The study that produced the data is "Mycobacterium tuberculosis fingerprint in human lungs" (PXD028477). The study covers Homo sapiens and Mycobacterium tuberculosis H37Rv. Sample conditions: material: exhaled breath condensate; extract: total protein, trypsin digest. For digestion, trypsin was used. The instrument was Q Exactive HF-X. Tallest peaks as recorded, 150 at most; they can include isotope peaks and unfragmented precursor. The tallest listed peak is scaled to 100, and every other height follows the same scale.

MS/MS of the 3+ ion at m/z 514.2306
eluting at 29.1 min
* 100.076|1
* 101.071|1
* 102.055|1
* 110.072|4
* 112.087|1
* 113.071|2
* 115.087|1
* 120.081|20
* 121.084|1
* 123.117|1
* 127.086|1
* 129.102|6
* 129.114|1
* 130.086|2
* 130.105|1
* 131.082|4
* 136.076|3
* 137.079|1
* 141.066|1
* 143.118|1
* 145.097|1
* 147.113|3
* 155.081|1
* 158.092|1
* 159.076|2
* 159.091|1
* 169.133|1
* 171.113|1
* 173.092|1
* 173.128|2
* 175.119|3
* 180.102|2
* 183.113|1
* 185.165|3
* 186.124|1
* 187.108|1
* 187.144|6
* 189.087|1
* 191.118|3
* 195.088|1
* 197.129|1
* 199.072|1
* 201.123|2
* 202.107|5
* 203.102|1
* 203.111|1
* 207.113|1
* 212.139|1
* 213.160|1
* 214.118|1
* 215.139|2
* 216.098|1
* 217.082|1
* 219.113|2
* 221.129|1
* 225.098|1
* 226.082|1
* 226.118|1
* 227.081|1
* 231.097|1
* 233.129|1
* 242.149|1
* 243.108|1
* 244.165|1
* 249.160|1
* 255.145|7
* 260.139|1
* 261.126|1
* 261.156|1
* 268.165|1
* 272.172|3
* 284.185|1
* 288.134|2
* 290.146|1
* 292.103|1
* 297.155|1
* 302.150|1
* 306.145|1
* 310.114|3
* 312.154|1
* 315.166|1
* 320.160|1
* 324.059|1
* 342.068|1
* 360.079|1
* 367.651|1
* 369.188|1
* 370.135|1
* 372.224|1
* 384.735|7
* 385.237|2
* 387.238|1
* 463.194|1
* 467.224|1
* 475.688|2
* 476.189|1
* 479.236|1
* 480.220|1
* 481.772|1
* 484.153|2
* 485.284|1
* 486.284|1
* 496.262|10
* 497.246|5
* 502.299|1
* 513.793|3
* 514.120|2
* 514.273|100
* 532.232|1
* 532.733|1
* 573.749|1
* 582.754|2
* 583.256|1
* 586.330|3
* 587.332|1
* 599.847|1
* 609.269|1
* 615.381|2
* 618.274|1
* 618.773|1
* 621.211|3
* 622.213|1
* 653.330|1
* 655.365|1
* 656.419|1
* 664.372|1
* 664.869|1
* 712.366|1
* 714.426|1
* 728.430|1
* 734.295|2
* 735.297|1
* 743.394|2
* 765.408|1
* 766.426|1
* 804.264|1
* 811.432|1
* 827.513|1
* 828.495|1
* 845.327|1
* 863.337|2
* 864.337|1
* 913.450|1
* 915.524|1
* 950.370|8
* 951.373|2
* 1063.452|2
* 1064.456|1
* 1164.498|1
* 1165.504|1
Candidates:
* GTFATLSELHC[+119.0041]DK - strong
Modified residues: cysteinylation on C11
Share of listed intensity explained: 27%
Bonds covered: 10 of 12
Protein: Hemoglobin subunit beta (HBB, P68871)
Protein positions: 84-96
Precursor neutral mass: 1539.670 Da
Order taken from the database: G1-T2, C11-D12
Assigned peaks:
mz,ion
147.11,y1
484.15,y3
621.21,y4
734.30,y5
367.65,y5 2+
863.34,y6
950.37,y7
475.69,y7 2+
1063.45,y8
532.23,y8 2+
1164.50,y9
582.75,y9 2+
618.27,y10 2+
159.08,b2
306.15,b3
129.10,y1-H2O
130.09,y1-NH3
845.33,y6-H2O
573.75,y9-H2O 2+
609.27,y10-H2O 2+
141.07,b2-H2O
288.13,b3-H2O
131.08,a2
302.15,internal-TFA-H2O
320.16,internal-TFA
467.22,internal-SELH
102.06,E immonium
110.07,H immonium
120.08,F immonium
121.08,F immonium isotope
130.11,y1-H2O isotope
476.19,y7 2+ isotope
532.73,y8 2+ isotope
583.26,y9 2+ isotope
618.77,y10 2+ isotope
622.21,y4 isotope
735.30,y5 isotope
864.34,y6 isotope
951.37,y7 isotope
1064.46,y8 isotope
1165.50,y9 isotope